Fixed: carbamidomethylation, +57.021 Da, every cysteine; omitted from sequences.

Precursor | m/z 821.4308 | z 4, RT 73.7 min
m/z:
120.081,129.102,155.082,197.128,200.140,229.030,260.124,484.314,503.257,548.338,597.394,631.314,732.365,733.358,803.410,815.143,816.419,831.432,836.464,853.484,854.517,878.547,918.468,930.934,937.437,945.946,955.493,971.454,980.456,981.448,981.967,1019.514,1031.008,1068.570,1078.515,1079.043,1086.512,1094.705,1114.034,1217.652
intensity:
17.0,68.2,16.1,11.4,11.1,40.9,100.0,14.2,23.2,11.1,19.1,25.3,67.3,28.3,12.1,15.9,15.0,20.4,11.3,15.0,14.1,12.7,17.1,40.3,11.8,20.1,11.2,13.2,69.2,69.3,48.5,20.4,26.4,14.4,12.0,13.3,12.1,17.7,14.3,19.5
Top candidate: KLEILQQQLQVANEARDSAQTSVTQAQRE (prob. 90%)
PTMs: none
Calculated mass: 3281.6964 Da
Precursor mass error: -0.7 ppm
Intensity explained: 31%
Source protein: Nuclear mitotic apparatus protein 1 (NUMA1, Q14980)
Location: 616-644
Protein's organism: Homo sapiens
Precursor neutral mass: 3281.694 Da
Order not fixed by the main ion series: K1-I4, Q6-Q10, V11-A12, N13-A19, A26-E29
Peak identities: b4 (484.31), y4 (503.26), b5 (597.39), y5 (631.31), y6 (732.37), y7 (831.43), y8 (918.47), y17-NH3 2+ (937.44), y17 2+ (945.95), y9 (1019.51), y19 2+ (1031.01), b19 2+ (1068.57), y20-NH3 2+ (1086.51), b22-H2O 2+ (1217.65)

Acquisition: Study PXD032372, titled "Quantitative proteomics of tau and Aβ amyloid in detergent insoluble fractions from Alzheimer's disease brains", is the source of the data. Species: Homo sapiens. The protease here was Lys-N. For these measurements the instrument was Orbitrap Eclipse and fragmentation was done by HCD.